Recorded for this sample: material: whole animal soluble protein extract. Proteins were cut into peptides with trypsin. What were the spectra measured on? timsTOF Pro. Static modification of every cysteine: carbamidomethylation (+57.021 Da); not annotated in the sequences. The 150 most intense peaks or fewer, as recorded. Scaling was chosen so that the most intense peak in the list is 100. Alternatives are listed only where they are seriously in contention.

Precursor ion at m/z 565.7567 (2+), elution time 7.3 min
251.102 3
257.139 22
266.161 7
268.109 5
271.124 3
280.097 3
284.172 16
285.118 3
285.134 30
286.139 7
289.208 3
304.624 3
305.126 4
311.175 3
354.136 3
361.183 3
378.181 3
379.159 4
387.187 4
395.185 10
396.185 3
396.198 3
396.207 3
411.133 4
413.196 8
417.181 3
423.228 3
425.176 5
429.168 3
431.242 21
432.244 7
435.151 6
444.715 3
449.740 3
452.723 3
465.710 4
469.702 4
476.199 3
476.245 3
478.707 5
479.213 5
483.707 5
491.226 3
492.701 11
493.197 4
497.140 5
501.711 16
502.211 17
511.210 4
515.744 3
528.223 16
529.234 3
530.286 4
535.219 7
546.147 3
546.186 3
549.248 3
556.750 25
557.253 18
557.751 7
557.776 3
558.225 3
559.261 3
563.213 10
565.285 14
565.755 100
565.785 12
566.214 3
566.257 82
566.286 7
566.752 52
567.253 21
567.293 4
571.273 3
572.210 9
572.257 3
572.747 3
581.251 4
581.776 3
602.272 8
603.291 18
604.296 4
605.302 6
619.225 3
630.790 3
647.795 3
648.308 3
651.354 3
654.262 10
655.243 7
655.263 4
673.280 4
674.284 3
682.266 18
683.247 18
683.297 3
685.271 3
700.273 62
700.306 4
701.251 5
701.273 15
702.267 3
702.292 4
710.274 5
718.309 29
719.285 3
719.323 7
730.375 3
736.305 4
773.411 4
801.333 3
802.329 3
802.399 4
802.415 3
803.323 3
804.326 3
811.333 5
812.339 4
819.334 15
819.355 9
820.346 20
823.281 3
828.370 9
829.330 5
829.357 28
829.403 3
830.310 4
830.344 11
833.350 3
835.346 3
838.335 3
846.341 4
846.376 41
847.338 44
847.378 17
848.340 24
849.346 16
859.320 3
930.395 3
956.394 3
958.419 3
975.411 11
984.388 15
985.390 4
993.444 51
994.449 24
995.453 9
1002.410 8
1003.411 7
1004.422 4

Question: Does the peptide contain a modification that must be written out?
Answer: Nope.

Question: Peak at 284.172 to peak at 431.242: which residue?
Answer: The gap is 147.070, which matches phenylalanine (F), residue mass 147.068.

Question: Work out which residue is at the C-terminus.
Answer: Lysine (K).

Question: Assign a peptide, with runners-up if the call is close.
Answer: HFQDGDFHK - 99%

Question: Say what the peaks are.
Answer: [(284.17, "y2"), (431.24, "y3"), (603.29, "y5"), (718.31, "y6"), (846.38, "y7"), (993.44, "y8"), (285.13, "b2"), (413.20, "b3"), (528.22, "b4"), (700.27, "b6"), (847.34, "b7"), (984.39, "b8"), (492.70, "b8^2"), (266.16, "y2-18"), (529.23, "y4-17"), (700.31, "y6-18"), (828.37, "y7-18"), (829.36, "y7-17"), (395.19, "b3-18"), (682.27, "b6-18"), (683.25, "b6-17"), (829.33, "b7-18"), (830.31, "b7-17"), (483.71, "b8-18^2"), (257.14, "a2"), (556.75, "p-18^2"), (565.76, "p^2"), (435.15, "int DGDF"), (286.14, "b2 13C"), (396.19, "b3-18 13C"), (432.24, "y3 13C"), (557.25, "p-18^2 13C"), (557.75, "p-18^2 13C2"), (566.26, "p^2 13C"), (604.30, "y5 13C"), (701.27, "b6 13C"), (847.38, "y7 13C"), (848.34, "b7 13C"), (849.35, "b7 13C2"), (985.39, "b8 13C"), (994.45, "y8 13C"), (995.45, "y8 13C2")]